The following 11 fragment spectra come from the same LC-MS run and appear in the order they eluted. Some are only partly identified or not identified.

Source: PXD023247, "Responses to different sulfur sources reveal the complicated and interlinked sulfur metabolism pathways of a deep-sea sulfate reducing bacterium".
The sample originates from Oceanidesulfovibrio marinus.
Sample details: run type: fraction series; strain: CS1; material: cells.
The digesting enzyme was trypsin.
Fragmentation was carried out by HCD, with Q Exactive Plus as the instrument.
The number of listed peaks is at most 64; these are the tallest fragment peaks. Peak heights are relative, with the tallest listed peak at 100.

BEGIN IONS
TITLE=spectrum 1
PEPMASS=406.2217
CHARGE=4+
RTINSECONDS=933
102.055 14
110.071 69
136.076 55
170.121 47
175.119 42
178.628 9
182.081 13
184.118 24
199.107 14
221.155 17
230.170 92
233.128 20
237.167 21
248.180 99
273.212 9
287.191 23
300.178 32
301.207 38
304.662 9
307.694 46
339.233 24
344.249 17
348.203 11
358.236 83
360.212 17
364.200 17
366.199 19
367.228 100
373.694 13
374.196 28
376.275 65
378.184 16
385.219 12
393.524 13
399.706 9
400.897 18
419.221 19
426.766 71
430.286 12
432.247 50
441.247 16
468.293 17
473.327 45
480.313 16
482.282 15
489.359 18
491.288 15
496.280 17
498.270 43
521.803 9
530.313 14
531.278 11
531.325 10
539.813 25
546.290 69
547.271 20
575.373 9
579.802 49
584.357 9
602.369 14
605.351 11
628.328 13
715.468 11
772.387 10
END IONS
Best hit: [TMT6plex]-HPYNGVTEPK[TMT6plex] with a sodium ion in place of a proton (+21.982 Da); the site is not settled
How sure: fairly high, 90%
Fragment annotation:
m/z 110.071: imm H
m/z 136.076: imm Y
m/z 184.118: b1(2+)
m/z 230.170: tag ion
m/z 237.167: y2(2+)
m/z 339.233: a1
m/z 367.228: b1
m/z 376.275: y1
m/z 399.706: b5(2+)
m/z 432.247: y6-H2O(2+)
m/z 441.247: y6(2+)
m/z 473.327: y2
m/z 498.270: y7(2+)
m/z 579.802: y8(2+)
m/z 628.328: y9(2+)

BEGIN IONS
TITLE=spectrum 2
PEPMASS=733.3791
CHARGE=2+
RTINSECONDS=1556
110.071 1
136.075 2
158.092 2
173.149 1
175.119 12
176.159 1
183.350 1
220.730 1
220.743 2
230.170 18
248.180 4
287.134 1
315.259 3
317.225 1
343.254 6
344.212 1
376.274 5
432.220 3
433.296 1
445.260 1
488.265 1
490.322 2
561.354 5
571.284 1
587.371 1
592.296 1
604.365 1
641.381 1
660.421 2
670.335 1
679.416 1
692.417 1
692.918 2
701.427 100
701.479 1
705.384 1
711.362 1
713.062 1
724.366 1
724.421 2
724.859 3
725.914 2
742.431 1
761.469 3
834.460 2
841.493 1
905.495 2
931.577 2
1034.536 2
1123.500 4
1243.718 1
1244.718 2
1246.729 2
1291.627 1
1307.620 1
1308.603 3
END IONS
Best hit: [TMT6plex]-IFNETAEQER
How sure: high, 99%
Fragment annotation:
m/z 158.092: y1-NH3
m/z 175.119: y1
m/z 230.170: tag ion
m/z 287.134: y2-NH3
m/z 315.259: a1
m/z 343.254: b1
m/z 432.220: y3
m/z 490.322: b2
m/z 604.365: b3
m/z 724.366: p-H2O(2+)
m/z 724.859: p-NH3(2+)
m/z 834.460: b5
m/z 905.495: b6
m/z 1034.536: b7
m/z 1123.500: y9
m/z 1291.627: b9

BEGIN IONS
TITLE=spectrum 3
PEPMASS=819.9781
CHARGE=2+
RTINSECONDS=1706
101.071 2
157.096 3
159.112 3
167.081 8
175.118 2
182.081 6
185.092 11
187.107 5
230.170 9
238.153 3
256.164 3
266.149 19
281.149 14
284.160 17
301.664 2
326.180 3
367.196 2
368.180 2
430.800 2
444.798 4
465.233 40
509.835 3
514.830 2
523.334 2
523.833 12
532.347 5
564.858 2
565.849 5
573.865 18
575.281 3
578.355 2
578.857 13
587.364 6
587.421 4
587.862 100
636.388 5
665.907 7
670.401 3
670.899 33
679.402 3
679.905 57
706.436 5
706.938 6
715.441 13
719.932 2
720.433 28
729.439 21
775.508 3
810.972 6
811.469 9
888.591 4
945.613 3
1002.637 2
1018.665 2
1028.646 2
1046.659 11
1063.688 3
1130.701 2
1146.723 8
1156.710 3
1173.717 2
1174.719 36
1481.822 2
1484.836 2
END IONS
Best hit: [TMT6plex]-K[TMT6plex]TSLGTQPSVY
How sure: high, 99%
Fragment annotation:
m/z 101.071: imm Q
m/z 157.096: internal PS-CO
m/z 159.112: internal SV-CO
m/z 167.081: internal PS-H2O
m/z 182.081: y1
m/z 185.092: internal PS
m/z 187.107: internal SV
m/z 230.170: tag ion
m/z 266.149: internal PSV-H2O
m/z 281.149: y2
m/z 284.160: internal PSV
m/z 368.180: y3
m/z 465.233: y4
m/z 514.830: b6-H2O(2+)
m/z 523.833: b6(2+)
m/z 575.281: y5-H2O
m/z 578.857: b7-H2O(2+)
m/z 587.862: b7(2+)
m/z 636.388: b8(2+)
m/z 670.899: b9-H2O(2+)
m/z 679.905: b9(2+)
m/z 720.433: b10-H2O(2+)
m/z 729.439: b10(2+)
m/z 775.508: b3
m/z 810.972: p-H2O(2+)
m/z 811.469: p-NH3(2+)
m/z 888.591: b4
m/z 945.613: b5
m/z 1018.665: a6
m/z 1028.646: b6-H2O
m/z 1046.659: b6
m/z 1146.723: a7
m/z 1156.710: b7-H2O
m/z 1174.719: b7

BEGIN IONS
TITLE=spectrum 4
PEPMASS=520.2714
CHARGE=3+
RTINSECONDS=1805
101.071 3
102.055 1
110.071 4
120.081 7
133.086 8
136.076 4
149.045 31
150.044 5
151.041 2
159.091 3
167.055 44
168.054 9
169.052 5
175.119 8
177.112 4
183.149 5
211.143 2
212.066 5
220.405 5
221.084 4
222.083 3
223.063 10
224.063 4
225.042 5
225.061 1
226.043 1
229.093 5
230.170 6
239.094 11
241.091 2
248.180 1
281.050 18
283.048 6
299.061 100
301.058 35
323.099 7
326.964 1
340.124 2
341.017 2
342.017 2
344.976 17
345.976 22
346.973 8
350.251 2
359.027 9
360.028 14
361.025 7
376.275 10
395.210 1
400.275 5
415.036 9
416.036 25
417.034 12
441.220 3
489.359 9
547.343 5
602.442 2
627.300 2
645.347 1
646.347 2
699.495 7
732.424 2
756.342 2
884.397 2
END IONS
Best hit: [TMT6plex]-GIFQGAEWHER
How sure: fairly high, 90%
Fragment annotation:
m/z 101.071: imm Q
m/z 102.055: imm E
m/z 110.071: imm H
m/z 120.081: imm F
m/z 159.091: imm W
m/z 175.119: y1
m/z 230.170: tag ion
m/z 400.275: b2
m/z 441.220: y3
m/z 547.343: b3
m/z 627.300: y4
m/z 732.424: b5
m/z 756.342: y5
m/z 884.397: y7

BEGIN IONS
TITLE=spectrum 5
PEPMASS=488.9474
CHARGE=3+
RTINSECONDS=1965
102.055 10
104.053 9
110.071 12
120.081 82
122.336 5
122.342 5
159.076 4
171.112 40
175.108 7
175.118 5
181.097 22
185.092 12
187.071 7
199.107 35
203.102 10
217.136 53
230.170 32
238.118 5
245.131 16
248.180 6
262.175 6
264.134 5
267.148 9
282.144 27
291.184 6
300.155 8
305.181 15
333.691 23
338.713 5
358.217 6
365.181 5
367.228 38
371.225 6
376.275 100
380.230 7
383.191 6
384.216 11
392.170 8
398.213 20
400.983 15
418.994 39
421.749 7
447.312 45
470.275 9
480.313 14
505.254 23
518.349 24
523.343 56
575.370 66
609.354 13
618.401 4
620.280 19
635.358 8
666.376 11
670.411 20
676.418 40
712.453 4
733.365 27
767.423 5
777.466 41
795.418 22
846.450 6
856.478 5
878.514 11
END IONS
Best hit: [TMT6plex]-HLQ[Deamidated]GEFFK[TMT6plex]
How sure: high, 99%
Fragment annotation:
m/z 102.055: imm E
m/z 110.071: imm H
m/z 120.081: imm F
m/z 230.170: tag ion
m/z 262.175: y2(2+)
m/z 300.155: internal LQ[Deamidated]G
m/z 305.181: b3(2+)
m/z 333.691: b4(2+)
m/z 367.228: b1
m/z 376.275: y1
m/z 398.213: b5(2+)
m/z 480.313: b2
m/z 523.343: y2
m/z 609.354: b3
m/z 666.376: b4
m/z 670.411: y3
m/z 767.423: a5
m/z 795.418: b5
m/z 856.478: y5

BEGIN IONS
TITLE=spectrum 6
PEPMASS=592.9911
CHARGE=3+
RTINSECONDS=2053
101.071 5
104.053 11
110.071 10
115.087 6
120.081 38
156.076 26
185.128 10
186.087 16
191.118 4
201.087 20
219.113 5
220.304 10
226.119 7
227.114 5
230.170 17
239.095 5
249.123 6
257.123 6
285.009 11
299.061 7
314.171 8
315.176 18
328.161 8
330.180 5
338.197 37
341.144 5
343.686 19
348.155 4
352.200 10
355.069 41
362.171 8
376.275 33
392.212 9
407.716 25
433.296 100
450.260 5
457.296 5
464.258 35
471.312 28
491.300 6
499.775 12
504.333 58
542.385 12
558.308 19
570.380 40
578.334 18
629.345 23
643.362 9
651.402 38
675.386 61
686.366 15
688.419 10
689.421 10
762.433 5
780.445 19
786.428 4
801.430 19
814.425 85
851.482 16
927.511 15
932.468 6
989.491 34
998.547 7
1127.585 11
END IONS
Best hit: [TMT6plex]-NIADTGMGIPSDK[TMT6plex]
How sure: high, 99%
Fragment annotation:
m/z 104.053: imm M
m/z 230.170: tag ion
m/z 338.197: y4(2+)
m/z 376.275: y1
m/z 457.296: b2
m/z 491.300: y2
m/z 578.334: y3
m/z 643.362: b4
m/z 675.386: y4
m/z 801.430: b6
m/z 932.468: b7
m/z 989.491: b8

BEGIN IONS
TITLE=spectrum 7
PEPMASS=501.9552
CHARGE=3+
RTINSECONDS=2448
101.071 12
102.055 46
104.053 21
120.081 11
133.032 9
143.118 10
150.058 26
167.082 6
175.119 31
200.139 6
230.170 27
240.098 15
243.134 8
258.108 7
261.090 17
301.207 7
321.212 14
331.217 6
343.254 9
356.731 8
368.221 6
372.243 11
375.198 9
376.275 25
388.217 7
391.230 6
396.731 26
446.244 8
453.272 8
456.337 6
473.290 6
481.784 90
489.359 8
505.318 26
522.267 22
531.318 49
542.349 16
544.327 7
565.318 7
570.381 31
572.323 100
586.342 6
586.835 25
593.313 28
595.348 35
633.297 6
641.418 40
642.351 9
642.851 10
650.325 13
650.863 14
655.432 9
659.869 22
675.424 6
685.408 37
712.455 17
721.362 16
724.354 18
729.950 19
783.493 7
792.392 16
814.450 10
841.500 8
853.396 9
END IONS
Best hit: [TMT6plex]-ILNAAAAQFAER
How sure: high, 99%
Fragment annotation:
m/z 101.071: imm Q
m/z 102.055: imm E
m/z 120.081: imm F
m/z 175.119: y1
m/z 230.170: tag ion
m/z 343.254: b1
m/z 375.198: y3
m/z 456.337: b2
m/z 522.267: y4
m/z 570.381: b3
m/z 633.297: y5-NH3
m/z 641.418: b4
m/z 650.325: y5
m/z 712.455: b5
m/z 721.362: y6
m/z 783.493: b6
m/z 792.392: y7

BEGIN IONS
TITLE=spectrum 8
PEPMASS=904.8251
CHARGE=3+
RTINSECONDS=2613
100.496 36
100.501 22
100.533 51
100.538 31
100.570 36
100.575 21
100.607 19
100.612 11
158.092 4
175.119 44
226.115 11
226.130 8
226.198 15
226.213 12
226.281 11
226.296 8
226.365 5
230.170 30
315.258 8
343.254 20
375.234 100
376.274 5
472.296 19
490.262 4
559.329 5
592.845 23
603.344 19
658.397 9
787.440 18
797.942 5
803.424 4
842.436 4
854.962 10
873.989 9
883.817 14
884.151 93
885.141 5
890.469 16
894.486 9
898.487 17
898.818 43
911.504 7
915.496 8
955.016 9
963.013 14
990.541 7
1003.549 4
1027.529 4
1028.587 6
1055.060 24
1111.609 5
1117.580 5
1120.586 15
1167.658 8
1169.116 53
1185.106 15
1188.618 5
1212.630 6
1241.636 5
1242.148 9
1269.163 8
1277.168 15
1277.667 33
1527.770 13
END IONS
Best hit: [TMT6plex]-LESVEQIRPNQANLSAELDSIR with an M+1 precursor
How sure: high, 99%
Fragment annotation:
m/z 158.092: y1-NH3
m/z 175.119: y1
m/z 230.170: tag ion
m/z 315.258: a1
m/z 343.254: b1
m/z 375.234: y3
m/z 472.296: b2
m/z 490.262: y4
m/z 559.329: b3
m/z 592.845: b8(2+)
m/z 603.344: y5
m/z 658.397: b4
m/z 787.440: b5
m/z 797.942: b12(2+)
m/z 803.424: y7
m/z 842.436: y15(2+)
m/z 854.962: b13(2+)
m/z 898.487: p-H2O(3+)
m/z 898.818: p-NH3(3+)
m/z 911.504: b14(2+)
m/z 915.496: b6
m/z 955.016: b15(2+)
m/z 963.013: y17(2+)
m/z 990.541: b16(2+)
m/z 1003.549: y9
m/z 1027.529: y18(2+)
m/z 1028.587: b7
m/z 1055.060: b17(2+)
m/z 1111.609: b18(2+)
m/z 1117.580: y10
m/z 1120.586: y20(2+)
m/z 1167.658: b8-NH3
m/z 1169.116: b19(2+)
m/z 1185.106: y21(2+)
m/z 1188.618: y11
m/z 1212.630: b20(2+)
m/z 1269.163: b21(2+)
m/z 1527.770: y14

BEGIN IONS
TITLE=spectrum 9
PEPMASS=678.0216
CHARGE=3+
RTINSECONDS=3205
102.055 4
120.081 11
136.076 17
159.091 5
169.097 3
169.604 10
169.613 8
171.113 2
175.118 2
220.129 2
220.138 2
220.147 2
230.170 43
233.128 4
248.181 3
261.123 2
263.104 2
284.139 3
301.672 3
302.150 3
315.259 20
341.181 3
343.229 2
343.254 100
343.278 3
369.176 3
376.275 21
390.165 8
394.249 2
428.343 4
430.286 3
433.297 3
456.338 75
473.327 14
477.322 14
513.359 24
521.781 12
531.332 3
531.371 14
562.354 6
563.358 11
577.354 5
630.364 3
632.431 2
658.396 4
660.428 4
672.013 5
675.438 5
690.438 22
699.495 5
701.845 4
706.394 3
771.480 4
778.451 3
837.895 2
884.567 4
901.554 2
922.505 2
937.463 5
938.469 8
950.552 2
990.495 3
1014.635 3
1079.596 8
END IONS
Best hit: [TMT6plex]-SLAEASSDVMDLWK[TMT6plex] + a sodium ion in place of a proton (+21.982 Da) (site open)
How sure: low, 40%
Fragment annotation:
m/z 102.055: imm E
m/z 159.091: imm W
m/z 230.170: tag ion
m/z 376.275: y1
m/z 430.286: b2
m/z 473.327: a3
m/z 521.781: y6(2+)
m/z 562.354: y2
m/z 630.364: b4
m/z 672.013: p-H2O(3+)
m/z 675.438: y3
m/z 701.845: y10(2+)
m/z 990.495: b8

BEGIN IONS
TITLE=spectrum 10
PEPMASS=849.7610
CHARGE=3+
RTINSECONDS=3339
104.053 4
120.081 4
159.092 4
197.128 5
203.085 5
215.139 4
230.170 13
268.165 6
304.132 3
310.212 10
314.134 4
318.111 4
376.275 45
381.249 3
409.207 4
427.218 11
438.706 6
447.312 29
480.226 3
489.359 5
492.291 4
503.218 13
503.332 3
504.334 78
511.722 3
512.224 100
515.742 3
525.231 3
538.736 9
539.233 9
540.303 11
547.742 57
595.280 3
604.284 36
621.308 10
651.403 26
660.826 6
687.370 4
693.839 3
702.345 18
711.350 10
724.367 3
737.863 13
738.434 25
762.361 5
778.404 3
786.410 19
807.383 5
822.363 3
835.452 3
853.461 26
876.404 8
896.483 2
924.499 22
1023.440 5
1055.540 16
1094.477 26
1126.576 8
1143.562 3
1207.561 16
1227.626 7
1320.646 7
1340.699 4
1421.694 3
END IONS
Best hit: [TMT6plex]-AGW[Dioxidation]GENM[Oxidation]ALLTAMADSFGAK[TMT6plex]
How sure: fairly high, 85%
Fragment annotation:
m/z 104.053: imm M
m/z 120.081: imm F
m/z 159.092: imm W
m/z 197.128: internal LT-H2O
m/z 203.085: internal AM
m/z 215.139: internal LT
m/z 230.170: tag ion
m/z 304.132: internal TAM
m/z 318.111: internal MAD
m/z 376.275: y1
m/z 447.312: y2
m/z 504.334: y3
m/z 651.403: y4
m/z 738.434: y5
m/z 762.361: b5
m/z 835.452: y6-H2O
m/z 853.461: y6
m/z 876.404: b6
m/z 924.499: y7
m/z 1023.440: b7
m/z 1055.540: y8
m/z 1094.477: b8
m/z 1126.576: y9
m/z 1143.562: b9-CH4SO
m/z 1207.561: b9
m/z 1227.626: y10
m/z 1320.646: b10
m/z 1340.699: y11
m/z 1421.694: b11

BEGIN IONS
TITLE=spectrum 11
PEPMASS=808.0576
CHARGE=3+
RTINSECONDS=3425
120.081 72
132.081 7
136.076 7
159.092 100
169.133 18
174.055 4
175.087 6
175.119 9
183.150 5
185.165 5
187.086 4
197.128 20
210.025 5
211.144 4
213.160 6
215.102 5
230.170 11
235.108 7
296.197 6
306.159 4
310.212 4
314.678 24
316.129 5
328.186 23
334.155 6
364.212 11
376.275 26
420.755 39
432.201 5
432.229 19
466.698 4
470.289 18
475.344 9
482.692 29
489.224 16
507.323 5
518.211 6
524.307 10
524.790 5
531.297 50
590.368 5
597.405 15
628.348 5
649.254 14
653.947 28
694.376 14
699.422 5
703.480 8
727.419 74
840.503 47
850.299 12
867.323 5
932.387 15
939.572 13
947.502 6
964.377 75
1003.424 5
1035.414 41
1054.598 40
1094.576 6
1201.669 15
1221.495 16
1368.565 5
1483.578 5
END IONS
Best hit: [TMT6plex]-SDVPVLVDFWAPW[Dioxidation]C[Carbamidomethyl]GPC[Carbamidomethyl]R
How sure: fairly high, 90%
Fragment annotation:
m/z 120.081: imm F
m/z 159.092: imm W
m/z 169.133: internal VP-CO
m/z 175.119: y1
m/z 185.165: internal VL-CO
m/z 197.128: internal VP
m/z 213.160: internal VL
m/z 215.102: internal DV
m/z 230.170: tag ion
m/z 296.197: internal VPV
m/z 306.159: internal FW-CO
m/z 310.212: internal PVL
m/z 316.129: internal PW[Dioxidation]
m/z 328.186: internal LVD
m/z 334.155: internal FW
m/z 432.201: y3
m/z 432.229: b2
m/z 482.692: y7(2+)
m/z 489.224: y4
m/z 518.211: y8(2+)
m/z 524.307: internal PVLVD
m/z 531.297: b3
m/z 628.348: b4
m/z 649.254: y5
m/z 699.422: a5
m/z 727.419: b5
m/z 840.503: b6
m/z 850.299: y6-NH3
m/z 867.323: y6
m/z 939.572: b7
m/z 964.377: y7
m/z 1035.414: y8
m/z 1054.598: b8
m/z 1201.669: b9
m/z 1221.495: y9
m/z 1368.565: y10
m/z 1483.578: y11